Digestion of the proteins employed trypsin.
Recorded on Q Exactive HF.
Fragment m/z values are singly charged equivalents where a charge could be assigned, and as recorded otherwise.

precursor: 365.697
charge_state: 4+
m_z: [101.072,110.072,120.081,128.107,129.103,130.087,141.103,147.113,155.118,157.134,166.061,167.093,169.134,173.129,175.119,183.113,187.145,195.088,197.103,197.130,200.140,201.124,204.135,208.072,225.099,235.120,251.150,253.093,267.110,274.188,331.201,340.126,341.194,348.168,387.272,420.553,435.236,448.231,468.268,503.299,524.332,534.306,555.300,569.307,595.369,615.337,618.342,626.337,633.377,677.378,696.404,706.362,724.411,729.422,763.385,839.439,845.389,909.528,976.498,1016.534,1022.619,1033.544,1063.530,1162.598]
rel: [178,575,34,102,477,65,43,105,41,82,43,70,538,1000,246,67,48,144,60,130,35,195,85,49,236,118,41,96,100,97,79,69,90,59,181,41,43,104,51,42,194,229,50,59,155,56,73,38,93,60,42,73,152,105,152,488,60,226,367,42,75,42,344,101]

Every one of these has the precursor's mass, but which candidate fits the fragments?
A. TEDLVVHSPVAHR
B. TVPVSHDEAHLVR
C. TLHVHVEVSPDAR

Which one? B, TVPVSHDEAHLVR. Ion types: b and y; matched: 2 for A, 12 for B and 1 for C.

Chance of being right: 0.99
Peak assignments: y1 (175.119); y2 (274.188); y3 (387.272); y4 (524.332); y5 (595.369); y6 (724.411); y7 (839.439); y8 (976.498); y9 (1063.530); y10 (1162.598); y11+++ (420.553); b2 (201.124); b2-H2O (183.113); a2 (173.129); int(VP-CO) (169.134); int(SH-CO) (197.103); int(VP) (197.130); int(SH) (225.099); int(HL) (251.150); int(HD) (253.093); int(SHD) (340.126); immonium H (110.072)